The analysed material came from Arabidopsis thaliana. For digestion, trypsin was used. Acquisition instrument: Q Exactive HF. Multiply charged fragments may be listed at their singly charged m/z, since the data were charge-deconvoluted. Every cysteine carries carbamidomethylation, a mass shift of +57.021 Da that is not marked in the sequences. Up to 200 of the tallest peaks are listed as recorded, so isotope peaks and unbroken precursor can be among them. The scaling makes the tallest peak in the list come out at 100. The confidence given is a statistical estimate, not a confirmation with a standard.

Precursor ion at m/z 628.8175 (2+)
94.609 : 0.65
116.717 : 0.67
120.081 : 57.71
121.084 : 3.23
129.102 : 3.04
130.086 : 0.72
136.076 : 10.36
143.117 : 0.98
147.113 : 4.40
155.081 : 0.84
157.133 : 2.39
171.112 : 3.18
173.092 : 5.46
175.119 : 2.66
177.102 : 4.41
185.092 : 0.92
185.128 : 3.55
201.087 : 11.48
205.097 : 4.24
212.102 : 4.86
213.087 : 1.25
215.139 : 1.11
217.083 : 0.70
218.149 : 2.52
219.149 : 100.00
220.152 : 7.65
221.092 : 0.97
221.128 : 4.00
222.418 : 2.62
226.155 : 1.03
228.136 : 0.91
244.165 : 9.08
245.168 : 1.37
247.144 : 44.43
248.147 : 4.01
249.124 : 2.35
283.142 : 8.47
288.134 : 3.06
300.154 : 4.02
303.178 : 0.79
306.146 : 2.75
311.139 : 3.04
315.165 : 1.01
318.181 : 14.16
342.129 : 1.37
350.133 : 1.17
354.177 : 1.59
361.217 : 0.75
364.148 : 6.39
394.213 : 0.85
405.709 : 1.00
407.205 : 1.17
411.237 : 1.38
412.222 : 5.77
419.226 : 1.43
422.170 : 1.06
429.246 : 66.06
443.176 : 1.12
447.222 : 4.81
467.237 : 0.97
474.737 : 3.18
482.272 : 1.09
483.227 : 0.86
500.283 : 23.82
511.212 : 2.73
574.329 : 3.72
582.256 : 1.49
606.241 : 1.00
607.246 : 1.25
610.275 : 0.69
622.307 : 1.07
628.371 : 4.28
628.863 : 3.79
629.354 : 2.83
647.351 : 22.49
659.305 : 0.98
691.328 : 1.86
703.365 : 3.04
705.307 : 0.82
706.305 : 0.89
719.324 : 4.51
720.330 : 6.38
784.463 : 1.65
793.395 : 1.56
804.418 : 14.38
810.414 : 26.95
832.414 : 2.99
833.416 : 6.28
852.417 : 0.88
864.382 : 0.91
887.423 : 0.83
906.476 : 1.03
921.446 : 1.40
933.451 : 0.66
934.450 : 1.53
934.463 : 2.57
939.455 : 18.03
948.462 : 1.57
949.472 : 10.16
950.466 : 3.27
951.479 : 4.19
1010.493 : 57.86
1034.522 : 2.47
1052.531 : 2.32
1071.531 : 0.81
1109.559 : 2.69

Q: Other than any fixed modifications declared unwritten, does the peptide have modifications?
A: No, nothing to report.

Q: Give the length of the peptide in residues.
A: Residue count: 11.

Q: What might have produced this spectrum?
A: FVAEYFAPNAK
ID confidence: almost certain

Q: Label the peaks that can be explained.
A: 120.081 = immonium F; 121.084 = immonium F 13C; 129.102 = y1-H2O; 130.086 = y1-NH3; 136.076 = immonium Y; 143.117 = internal VA-CO; 147.113 = y1; 171.112 = internal VA; 173.092 = internal AE-CO; 201.087 = internal AE; 212.102 = internal PN; 218.149 = y2; 219.149 = a2; 220.152 = a2 13C; 247.144 = b2; 248.147 = b2 13C; 283.142 = internal APN; 300.154 = internal VAE; 311.139 = internal YF; 315.165 = y3-NH3; 318.181 = b3; 354.177 = internal APNA; 364.148 = internal AEY; 405.709 = y7++; 411.237 = y4-H2O; 412.222 = y4-NH3; 419.226 = a4; 429.246 = y4; 447.222 = b4; 500.283 = y5; 647.351 = y6; 793.395 = y7-NH3; 810.414 = y7; 921.446 = y8-H2O; 939.455 = y8; 1010.493 = y9; 1109.559 = y10

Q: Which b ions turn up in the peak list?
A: b2, b3 and b4.

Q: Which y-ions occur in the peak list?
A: y1, y2, y4, y5, y6, y7, y8, y9 and y10.

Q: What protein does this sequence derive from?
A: Transcriptional corepressor SEUSS (SEU, Q8W234), residues 332 to 342 (other genes whose proteins hold it: 4).